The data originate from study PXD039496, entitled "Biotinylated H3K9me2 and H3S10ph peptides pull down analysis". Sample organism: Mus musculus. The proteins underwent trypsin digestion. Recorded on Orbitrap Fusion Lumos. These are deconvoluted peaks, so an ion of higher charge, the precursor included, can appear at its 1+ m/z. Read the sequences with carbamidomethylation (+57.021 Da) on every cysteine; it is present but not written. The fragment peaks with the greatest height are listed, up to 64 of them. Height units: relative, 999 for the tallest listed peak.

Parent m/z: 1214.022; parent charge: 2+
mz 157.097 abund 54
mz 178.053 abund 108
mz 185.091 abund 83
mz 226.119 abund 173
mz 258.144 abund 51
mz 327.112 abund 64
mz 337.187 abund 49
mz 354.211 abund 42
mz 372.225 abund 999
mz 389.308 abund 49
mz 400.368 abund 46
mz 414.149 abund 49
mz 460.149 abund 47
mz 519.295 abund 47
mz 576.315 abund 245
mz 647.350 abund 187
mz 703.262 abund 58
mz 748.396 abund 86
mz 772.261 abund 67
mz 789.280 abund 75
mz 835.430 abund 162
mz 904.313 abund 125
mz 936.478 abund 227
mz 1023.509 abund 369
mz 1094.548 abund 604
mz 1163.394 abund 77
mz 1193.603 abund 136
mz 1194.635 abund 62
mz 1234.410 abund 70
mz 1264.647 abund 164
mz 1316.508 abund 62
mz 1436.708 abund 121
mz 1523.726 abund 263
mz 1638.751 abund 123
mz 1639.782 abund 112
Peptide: SPS[+27.9949]CSNQDSGDAVASTSTAGFPQK
Confidence in the match: 60%
Other possibilities: SPSCS[+27.9949]NQDSGDAVASTSTAGFPQK [15%]; S[+27.9949]PSCSNQDSGDAVASTSTAGFPQK [10%]
Precursor neutral mass: 2426.029 Da
Fragment assignments (best match): a2 at 157.097, b2 at 185.091, internal PQ at 226.119, y2-NH3 at 258.144, y3-H2O at 354.211, y3 at 372.225, b4 at 460.149, y4 at 519.295, y5 at 576.315, y6 at 647.350, y7 at 748.396, b7-NH3 at 772.261, b7 at 789.280, y8 at 835.430, b8 at 904.313, y9 at 936.478, y10 at 1023.509, y11 at 1094.548, b11 at 1163.394, y12 at 1193.603, b12 at 1234.410, y13 at 1264.647, y15 at 1436.708, y16 at 1523.726, y17 at 1638.751